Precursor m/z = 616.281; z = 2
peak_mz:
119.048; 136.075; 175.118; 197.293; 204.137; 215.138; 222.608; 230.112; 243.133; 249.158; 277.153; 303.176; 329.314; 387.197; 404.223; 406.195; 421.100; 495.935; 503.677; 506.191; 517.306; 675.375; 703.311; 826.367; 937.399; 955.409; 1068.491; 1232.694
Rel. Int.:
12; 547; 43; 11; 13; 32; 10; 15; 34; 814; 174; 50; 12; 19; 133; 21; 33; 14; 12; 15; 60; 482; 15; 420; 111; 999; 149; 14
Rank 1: YLEC[+47.9847]SALTQR, 90%
Modified residues: trioxidation on C4; Elemental formula: C50H82N14O20S
Labelled peaks: 136.08 (imm(Y)), 175.12 (y_1), 215.14 (int(LT)), 230.11 (int(TQ)), 243.13 (int(LE)), 249.16 (a_2), 277.15 (b_2), 303.18 (y_2), 387.20 (y_3-NH3), 404.22 (y_3), 406.20 (b_3), 517.31 (y_4), 675.38 (y_6), 826.37 (y_7), 937.40 (y_8-H2O), 955.41 (y_8), 1068.49 (y_9)

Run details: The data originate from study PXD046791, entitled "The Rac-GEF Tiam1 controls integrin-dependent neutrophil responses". Biological source: Mus musculus. Sample conditions: material: neutrophils; treatment: fMLP; bait GST-Rac1-G15A; extract: GST-Rac1-G15A pull-down, high-pH reversed-phase fractions. Protein digestion was performed with trypsin. Fragmentation was carried out by HCD, with Orbitrap Fusion Lumos as the instrument.